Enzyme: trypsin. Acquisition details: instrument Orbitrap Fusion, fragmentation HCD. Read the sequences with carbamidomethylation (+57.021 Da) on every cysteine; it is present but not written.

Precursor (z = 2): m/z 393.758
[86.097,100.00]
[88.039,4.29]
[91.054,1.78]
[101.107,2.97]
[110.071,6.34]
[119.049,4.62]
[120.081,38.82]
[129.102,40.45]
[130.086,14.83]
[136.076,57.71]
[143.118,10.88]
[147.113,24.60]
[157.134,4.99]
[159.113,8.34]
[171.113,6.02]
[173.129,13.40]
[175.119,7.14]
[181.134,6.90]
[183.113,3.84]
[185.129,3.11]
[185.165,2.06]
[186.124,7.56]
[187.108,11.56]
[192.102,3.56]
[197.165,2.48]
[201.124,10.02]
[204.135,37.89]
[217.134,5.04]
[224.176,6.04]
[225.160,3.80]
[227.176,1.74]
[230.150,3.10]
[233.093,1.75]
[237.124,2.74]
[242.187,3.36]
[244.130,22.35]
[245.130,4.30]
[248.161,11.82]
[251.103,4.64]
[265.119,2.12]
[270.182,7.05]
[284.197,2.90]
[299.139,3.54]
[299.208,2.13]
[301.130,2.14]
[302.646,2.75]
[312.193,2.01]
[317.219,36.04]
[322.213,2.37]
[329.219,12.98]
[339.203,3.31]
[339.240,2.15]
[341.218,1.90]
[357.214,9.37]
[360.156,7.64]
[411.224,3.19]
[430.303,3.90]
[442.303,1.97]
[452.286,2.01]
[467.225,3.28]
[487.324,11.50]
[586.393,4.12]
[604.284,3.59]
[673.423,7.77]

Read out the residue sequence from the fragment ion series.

Taking the precursor at m/z 393.758 with its charge of 2+, we get a neutral mass of 785.501 Da.

Here is the y series, read from the C-terminus and starting from water plus a proton (19.018):
y1 147.113: +128.095 = K
y2 204.135: +57.022 = G
y3 317.219: +113.084 = L/I
y4 430.303: +113.084 = L/I
y5 487.324: +57.021 = G
y6 586.393: +99.069 = V
y7 673.423: +87.030 = S
Between the last y ion and the whole peptide (MH+): 113.09 = L/I

We read the b series from the N-terminus, starting from a proton (1.007):
b2 201.124: +200.117 = a gap, perhaps L/I + S, or T + V
b? 357.214: +156.090 = a gap, perhaps R, or G + V

Assigned peptide ISVGILGK, theoretical mass 785.501 Da. Note that the steps do not separate L from I.

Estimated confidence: 99%
Assigned peaks: y1 at 147.113, y2 at 204.135, y3 at 317.219, y4 at 430.303, y5 at 487.324, y6 at 586.393, y7 at 673.423, b2 at 201.124, b4 at 357.214, y1-H2O at 129.102, y1-NH3 at 130.086, y2-H2O at 186.124, y2-NH3 at 187.108, y3-H2O at 299.208, b2-H2O at 183.113, b4-H2O at 339.203, b5-H2O at 452.286, a2 at 173.129, a4 at 329.219, internal GI-CO at 143.118, internal GI at 171.113, internal IL at 227.176, internal SVG at 244.130, internal VGI at 270.182, internal GIL at 284.197, internal GILG at 341.218, imm(L/I) at 86.097, imm(K) at 101.107, internal SVG M+1 at 245.130